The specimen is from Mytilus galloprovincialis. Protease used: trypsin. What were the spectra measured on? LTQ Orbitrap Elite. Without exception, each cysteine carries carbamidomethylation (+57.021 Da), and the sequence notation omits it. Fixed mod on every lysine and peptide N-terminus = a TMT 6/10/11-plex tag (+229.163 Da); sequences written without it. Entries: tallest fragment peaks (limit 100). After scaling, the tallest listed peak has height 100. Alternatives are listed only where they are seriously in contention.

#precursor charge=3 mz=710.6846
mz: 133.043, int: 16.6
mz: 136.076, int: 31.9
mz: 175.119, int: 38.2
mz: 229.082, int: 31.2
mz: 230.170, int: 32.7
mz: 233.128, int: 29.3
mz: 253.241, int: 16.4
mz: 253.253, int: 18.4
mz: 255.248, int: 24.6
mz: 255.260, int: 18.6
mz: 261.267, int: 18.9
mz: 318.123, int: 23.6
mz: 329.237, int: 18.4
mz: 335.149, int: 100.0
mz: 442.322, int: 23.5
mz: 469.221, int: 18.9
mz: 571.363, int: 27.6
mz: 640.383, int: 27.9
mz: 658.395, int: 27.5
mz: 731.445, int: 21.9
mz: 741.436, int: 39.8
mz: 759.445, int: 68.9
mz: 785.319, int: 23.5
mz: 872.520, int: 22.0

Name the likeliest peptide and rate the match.
VLESTIVCVDNSDYMR
Confidence: 0.99

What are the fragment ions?
* 133.043 = C(cam) immonium
* 136.076 = Y immonium
* 175.119 = y1
* 230.170 = tag ion
* 329.237 = b1
* 442.322 = b2
* 469.221 = y3
* 571.363 = b3
* 640.383 = b4-H2O
* 658.395 = b4
* 731.445 = a5
* 741.436 = b5-H2O
* 759.445 = b5
* 785.319 = y6
* 872.520 = b6

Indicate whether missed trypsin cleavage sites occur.
The peptide contains none.

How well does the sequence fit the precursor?
Compared with the calculated m/z (710.6851), the error amounts to -0.8 ppm.

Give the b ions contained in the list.
b1, b2, b3, b4, b5 and b6.

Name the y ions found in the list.
y1, y3 and y6.